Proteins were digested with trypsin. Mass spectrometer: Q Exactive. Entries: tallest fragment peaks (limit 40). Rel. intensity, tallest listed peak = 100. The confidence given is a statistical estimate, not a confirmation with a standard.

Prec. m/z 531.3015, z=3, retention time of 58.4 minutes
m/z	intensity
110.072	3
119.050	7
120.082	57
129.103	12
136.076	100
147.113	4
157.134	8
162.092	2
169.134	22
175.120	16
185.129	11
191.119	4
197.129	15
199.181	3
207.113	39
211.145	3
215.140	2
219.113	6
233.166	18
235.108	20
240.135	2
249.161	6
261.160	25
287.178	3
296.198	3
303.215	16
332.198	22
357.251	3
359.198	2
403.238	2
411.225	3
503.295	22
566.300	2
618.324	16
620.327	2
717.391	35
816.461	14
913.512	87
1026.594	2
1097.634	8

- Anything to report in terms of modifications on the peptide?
  No, none.

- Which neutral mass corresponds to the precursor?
  First m/z − 1.00728, then × 3: 1590.883 Da.

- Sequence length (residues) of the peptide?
  Peptide length = 14 residues.

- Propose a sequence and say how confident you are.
  1. YAFLALPVVDAEKR | near certain, 99%

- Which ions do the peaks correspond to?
  * 120.082 = imm. F
* 136.076 = imm. Y
* 157.134 = internal LA-28
* 169.134 = internal PV-28
* 175.120 = y1
* 185.129 = internal LA
* 191.119 = internal AF-28
* 197.129 = internal PV
* 207.113 = a2
* 211.145 = internal LP
* 219.113 = internal AF
* 233.166 = internal FL-28
* 235.108 = b2
* 261.160 = internal FL
* 296.198 = internal PVV
* 303.215 = y2
* 332.198 = internal AFL
* 359.198 = y6(2+)
* 403.238 = internal AFLA
* 411.225 = internal PVVD
* 503.295 = y4
* 566.300 = b5
* 618.324 = y5
* 717.391 = y6
* 816.461 = y7
* 913.512 = y8
* 1026.594 = y9
* 1097.634 = y10

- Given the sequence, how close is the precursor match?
  The error is +3.6 ppm relative to the theoretical m/z of 531.2996.

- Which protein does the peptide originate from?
  Magnesium transporter MgtE (HMPREF9195_00181, A0AA87THP4, Treponema medium), residues 224 to 237.